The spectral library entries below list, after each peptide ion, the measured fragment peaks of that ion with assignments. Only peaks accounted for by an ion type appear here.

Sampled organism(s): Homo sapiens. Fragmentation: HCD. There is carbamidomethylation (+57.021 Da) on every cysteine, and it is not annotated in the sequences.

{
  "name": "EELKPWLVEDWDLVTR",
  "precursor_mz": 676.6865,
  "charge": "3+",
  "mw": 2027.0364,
  "MZ": [1033.492, 603.344, 904.447, 488.321, 789.424, 878.483, 159.091, 765.392, 284.139, 896.492, 175.119, 276.166, 397.223, 1133.564, 375.234, 231.097, 201.124, 525.320, 1132.565, 1221.621, 783.402, 259.092, 229.118, 386.702, 1528.779, 482.261, 1245.644, 256.143],
  "rel_int": [100, 89, 80, 65, 52, 45, 41, 31, 30, 27, 23, 19, 11, 10, 10, 10, 9, 9, 9, 9, 8, 8, 8, 7, 7, 7, 7, 5],
  "label": ["y8", "y5", "y7", "y4", "y6", "b7-H2O", "immonium W", "b6-H2O", "int(PW)", "b7", "y1", "y2", "int(PWL)", "y9 isotope", "y3", "a2", "int(VT)", "int(LKPW)", "y9", "b10-H2O", "b6", "b2", "int(VE)", "y6-NH3++", "y12", "b4-H2O", "y10", "int(PW-CO)"]
}
Match confidence: confident